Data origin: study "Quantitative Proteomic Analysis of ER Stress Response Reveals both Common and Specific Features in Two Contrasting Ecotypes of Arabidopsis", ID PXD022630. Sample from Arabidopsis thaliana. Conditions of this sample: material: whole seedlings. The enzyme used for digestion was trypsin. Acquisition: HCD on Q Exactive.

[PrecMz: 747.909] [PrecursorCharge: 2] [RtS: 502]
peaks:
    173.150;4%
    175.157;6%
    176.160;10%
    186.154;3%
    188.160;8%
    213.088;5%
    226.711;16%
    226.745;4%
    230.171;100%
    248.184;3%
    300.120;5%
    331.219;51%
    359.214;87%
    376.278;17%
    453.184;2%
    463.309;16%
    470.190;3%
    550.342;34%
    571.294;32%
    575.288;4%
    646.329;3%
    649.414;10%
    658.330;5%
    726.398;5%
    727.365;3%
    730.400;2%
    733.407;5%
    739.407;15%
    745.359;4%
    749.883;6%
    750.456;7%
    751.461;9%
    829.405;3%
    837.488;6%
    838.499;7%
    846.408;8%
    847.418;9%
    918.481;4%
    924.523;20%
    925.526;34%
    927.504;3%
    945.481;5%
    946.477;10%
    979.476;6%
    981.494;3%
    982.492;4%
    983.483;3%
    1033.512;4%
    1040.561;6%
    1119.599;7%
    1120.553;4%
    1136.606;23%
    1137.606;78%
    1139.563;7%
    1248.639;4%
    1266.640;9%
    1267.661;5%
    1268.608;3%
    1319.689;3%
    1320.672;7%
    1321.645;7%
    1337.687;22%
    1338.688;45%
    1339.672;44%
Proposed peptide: (tmt)-EPDSSTVSSK(tmt)
Confidence: 90%
Modified residues: a TMT 6/10/11-plex tag on the N-terminus and a TMT 6/10/11-plex tag on K10
Formula: C57[13C]8H109N13[15N]2O24
Bond coverage: 8 of 9
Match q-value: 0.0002
Neutral mass: 1493.803 Da
Order taken from the database: P2-D3
Peaks accounted for: {"y1+": 376.28, "y2+": 463.31, "y3+": 550.34, "y4+": 649.41, "y5+": 750.46, "y6+": 837.49, "y7+": 924.52, "y9+": 1136.61, "b1+": 359.21, "b3+": 571.29, "b4+": 658.33, "b5+": 745.36, "b6+": 846.41, "b7+": 945.48, "a1+": 331.22, "int(PDS)": 300.12, "tag ion": 230.17, "b6+ 13C": 847.42}